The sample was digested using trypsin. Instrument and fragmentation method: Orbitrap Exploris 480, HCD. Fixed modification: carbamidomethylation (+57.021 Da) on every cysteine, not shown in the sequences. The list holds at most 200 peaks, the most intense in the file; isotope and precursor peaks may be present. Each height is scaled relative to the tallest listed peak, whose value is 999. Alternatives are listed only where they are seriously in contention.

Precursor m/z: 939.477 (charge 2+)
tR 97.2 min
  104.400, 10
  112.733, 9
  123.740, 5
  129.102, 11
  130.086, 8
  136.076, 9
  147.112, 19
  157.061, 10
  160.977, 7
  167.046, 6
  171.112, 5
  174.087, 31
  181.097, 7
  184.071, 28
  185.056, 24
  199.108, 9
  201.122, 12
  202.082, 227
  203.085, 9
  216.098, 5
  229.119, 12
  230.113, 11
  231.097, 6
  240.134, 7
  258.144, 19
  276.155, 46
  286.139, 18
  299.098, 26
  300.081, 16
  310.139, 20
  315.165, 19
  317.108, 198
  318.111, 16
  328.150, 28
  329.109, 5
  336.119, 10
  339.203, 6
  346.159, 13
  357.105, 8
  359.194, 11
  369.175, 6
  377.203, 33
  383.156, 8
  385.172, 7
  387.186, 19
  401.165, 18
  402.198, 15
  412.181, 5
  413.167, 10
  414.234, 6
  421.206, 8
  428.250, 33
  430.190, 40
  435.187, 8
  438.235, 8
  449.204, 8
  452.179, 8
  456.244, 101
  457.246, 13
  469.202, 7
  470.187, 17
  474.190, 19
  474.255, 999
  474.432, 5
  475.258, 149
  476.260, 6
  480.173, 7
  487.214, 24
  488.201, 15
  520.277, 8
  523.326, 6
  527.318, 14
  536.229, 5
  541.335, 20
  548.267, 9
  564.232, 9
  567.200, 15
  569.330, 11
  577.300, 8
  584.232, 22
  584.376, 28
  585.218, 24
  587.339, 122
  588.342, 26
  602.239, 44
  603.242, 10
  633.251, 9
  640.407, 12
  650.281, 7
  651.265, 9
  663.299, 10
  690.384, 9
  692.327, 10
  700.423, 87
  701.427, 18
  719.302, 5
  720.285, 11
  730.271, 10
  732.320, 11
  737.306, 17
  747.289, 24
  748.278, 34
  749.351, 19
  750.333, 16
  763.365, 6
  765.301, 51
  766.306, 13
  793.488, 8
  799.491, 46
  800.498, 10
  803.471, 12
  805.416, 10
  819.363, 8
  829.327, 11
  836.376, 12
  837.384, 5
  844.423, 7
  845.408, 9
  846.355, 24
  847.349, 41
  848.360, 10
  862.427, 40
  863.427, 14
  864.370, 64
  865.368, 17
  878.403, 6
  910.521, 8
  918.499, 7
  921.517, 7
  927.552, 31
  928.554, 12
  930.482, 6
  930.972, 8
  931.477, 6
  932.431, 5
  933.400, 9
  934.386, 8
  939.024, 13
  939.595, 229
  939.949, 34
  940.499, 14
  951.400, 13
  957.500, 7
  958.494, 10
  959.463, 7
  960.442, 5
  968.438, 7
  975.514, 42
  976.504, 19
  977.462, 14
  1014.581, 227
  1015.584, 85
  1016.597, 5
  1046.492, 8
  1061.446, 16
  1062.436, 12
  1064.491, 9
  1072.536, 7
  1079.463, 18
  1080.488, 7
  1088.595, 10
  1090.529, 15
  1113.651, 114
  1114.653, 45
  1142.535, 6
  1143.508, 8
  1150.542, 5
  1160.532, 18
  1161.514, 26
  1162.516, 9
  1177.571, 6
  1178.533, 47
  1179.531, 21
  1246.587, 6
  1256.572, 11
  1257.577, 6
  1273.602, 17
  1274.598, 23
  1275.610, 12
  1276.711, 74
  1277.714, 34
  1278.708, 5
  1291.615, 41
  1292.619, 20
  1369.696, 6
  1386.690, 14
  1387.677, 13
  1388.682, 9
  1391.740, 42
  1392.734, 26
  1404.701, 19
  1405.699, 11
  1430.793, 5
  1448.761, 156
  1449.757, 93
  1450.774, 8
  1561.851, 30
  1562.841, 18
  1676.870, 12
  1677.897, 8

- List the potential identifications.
  NSDLGDYVSQVLIPTEK
Conf.: 99%
Other contenders: nothing close

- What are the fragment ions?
  129.102 is y1-18, 130.086 is y1-17, 136.076 is immonium Y, 147.112 is y1, 171.112 is internal LG, 174.087 is a2, 181.097 is internal PT-18, 184.071 is b2-18, 185.056 is b2-17, 199.108 is internal PT, 201.122 is internal DL-28, 202.082 is b2, 203.085 is b2 M+1, 216.098 is internal SQ, 229.119 is internal DL, 231.097 is internal TE, 258.144 is y2-18, 276.155 is y2, 286.139 is internal DLG, 299.098 is b3-18, 300.081 is b3-17, 310.139 is internal PTE-18, 315.165 is internal VSQ, 317.108 is b3, 318.111 is b3 M+1, 328.150 is internal PTE, 336.119 is internal GDY, 359.194 is y3-18, 377.203 is y3, 401.165 is internal DLGD, 402.198 is a4, 412.181 is b4-18, 413.167 is b4-17, 414.234 is internal VSQV, 428.250 is internal SQVL, 430.190 is b4, 435.187 is internal GDYV, 449.204 is internal LGDY, 456.244 is y4-18, 457.246 is y4-18 M+1, 469.202 is b5-18, 470.187 is b5-17, 474.255 is y4, 475.258 is y4 M+1, 476.260 is y4 M+2, 487.214 is b5, 569.330 is y5-18, 584.232 is b6-18, 585.218 is b6-17, 587.339 is y5, 588.342 is y5 M+1, 602.239 is b6, 603.242 is b6 M+1, 700.423 is y6, 701.427 is y6 M+1, 737.306 is a7, 747.289 is b7-18, 748.278 is b7-17, 765.301 is b7, 766.306 is b7 M+1, 799.491 is y7, 800.498 is y7 M+1, 836.376 is a8, 837.384 is a8 M+1, 846.355 is b8-18, 847.349 is b8-17, 848.360 is b8-17 M+1, 864.370 is b8, 865.368 is b8 M+1, 910.521 is y8-17, 927.552 is y8, 928.554 is y8 M+1, 930.972 is precursor-17(2+), 931.477 is precursor-17(2+) M+1, 933.400 is b9-18, 934.386 is b9-17, 951.400 is b9, 1014.581 is y9, 1015.584 is y9 M+1, 1061.446 is b10-18, 1062.436 is b10-17, 1079.463 is b10, 1113.651 is y10, 1114.653 is y10 M+1, 1150.542 is a11, 1161.514 is b11-17, 1162.516 is b11-17 M+1, 1178.533 is b11, 1179.531 is b11 M+1, 1273.602 is b12-18, 1274.598 is b12-17, 1275.610 is b12-17 M+1, 1276.711 is y11, 1277.714 is y11 M+1, 1278.708 is y11 M+2, 1291.615 is b12, 1292.619 is b12 M+1, 1386.690 is b13-18, 1391.740 is y12, 1392.734 is y12 M+1, 1404.701 is b13, 1405.699 is b13 M+1, 1448.761 is y13, 1449.757 is y13 M+1, 1561.851 is y14, 1562.841 is y14 M+1, 1676.870 is y15

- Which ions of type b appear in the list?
  b2, b3, b4, b5, b6, b7, b8, b9, b10, b11, b12 and b13.

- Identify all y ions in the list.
  y1, y2, y3, y4, y5, y6, y7, y8, y9, y10, y11, y12, y13, y14 and y15.